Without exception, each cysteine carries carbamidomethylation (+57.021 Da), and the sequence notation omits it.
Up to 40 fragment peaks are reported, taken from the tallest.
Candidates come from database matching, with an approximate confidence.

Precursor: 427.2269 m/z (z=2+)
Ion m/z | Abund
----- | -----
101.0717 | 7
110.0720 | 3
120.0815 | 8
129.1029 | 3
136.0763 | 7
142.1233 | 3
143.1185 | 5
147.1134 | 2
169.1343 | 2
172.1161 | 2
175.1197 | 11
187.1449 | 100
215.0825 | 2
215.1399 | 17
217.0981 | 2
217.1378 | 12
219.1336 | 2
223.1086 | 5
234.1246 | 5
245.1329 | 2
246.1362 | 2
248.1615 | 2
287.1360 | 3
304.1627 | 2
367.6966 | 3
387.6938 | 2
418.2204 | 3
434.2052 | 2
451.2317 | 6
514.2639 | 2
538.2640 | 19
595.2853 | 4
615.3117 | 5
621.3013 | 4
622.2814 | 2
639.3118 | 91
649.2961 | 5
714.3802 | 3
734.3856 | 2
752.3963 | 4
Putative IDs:
1. TLTSFER - high, 99%
Mass error: +6.0 ppm; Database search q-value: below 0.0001; Order taken from the database: none
Identified fragments: 187.14 -> a2 | 639.31 -> y5 | 538.26 -> y4 | 215.14 -> b2 | 175.12 -> y1 | 120.08 -> F immonium | 451.23 -> y3 | 621.30 -> y5-H2O | 752.40 -> y6 | 418.22 -> prec-H2O^2+ | 287.14 -> y2-NH3 | 367.70 -> y6-H2O^2+ | 304.16 -> y2 | 434.21 -> y3-NH3 | 734.39 -> y6-H2O | 622.28 -> y5-NH3

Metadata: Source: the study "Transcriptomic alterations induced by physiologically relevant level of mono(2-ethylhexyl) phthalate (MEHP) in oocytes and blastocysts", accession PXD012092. Sample origin: Bos taurus. Proteolysis was carried out with trypsin. The experiment used Q Exactive as its mass spectrometer.